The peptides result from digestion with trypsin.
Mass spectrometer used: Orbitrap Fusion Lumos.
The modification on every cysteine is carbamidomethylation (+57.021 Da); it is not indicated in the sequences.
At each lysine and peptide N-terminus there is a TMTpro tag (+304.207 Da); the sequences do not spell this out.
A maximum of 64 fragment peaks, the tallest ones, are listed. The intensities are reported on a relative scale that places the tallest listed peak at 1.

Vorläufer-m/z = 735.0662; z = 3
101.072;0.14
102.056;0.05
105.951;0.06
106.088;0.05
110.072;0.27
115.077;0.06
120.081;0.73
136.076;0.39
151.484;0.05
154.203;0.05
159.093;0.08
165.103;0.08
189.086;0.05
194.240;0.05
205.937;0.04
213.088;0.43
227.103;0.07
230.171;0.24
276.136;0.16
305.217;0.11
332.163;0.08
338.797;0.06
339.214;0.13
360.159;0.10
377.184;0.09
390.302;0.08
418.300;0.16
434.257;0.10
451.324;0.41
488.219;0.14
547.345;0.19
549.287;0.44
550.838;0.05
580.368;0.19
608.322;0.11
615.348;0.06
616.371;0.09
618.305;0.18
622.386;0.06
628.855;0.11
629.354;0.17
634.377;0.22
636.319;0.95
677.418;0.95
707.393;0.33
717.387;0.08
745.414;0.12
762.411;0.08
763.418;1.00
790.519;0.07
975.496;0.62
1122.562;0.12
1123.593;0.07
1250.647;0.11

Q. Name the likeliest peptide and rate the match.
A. LESEPDFQYIPEK - 0.99

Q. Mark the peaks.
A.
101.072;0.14 [immonium Q]
102.056;0.05 [immonium E]
105.951;0.06 [none]
106.088;0.05 [none]
110.072;0.27 [none]
115.077;0.06 [none]
120.081;0.73 [immonium F]
136.076;0.39 [immonium Y]
151.484;0.05 [none]
154.203;0.05 [none]
159.093;0.08 [none]
165.103;0.08 [none]
189.086;0.05 [none]
194.240;0.05 [none]
205.937;0.04 [none]
213.088;0.43 [internal-PD]
227.103;0.07 [internal-EP]
230.171;0.24 [none]
276.136;0.16 [internal-FQ]
305.217;0.11 [cleaved tag]
332.163;0.08 [none]
338.797;0.06 [none]
339.214;0.13 [y3++]
360.159;0.10 [internal-PDF]
377.184;0.09 [none]
390.302;0.08 [a1]
418.300;0.16 [b1]
434.257;0.10 [none]
451.324;0.41 [y1]
488.219;0.14 [internal-PDFQ]
547.345;0.19 [b2]
549.287;0.44 [none]
550.838;0.05 [none]
580.368;0.19 [y2]
608.322;0.11 [none]
615.348;0.06 [none]
616.371;0.09 [b3-H2O]
618.305;0.18 [none]
622.386;0.06 [none]
628.855;0.11 [none]
629.354;0.17 [none]
634.377;0.22 [b3]
636.319;0.95 [none]
677.418;0.95 [y3]
707.393;0.33 [none]
717.387;0.08 [none]
745.414;0.12 [b4-H2O]
762.411;0.08 [none]
763.418;1.00 [b4]
790.519;0.07 [y4]
975.496;0.62 [b6]
1122.562;0.12 [b7]
1123.593;0.07 [none]
1250.647;0.11 [b8]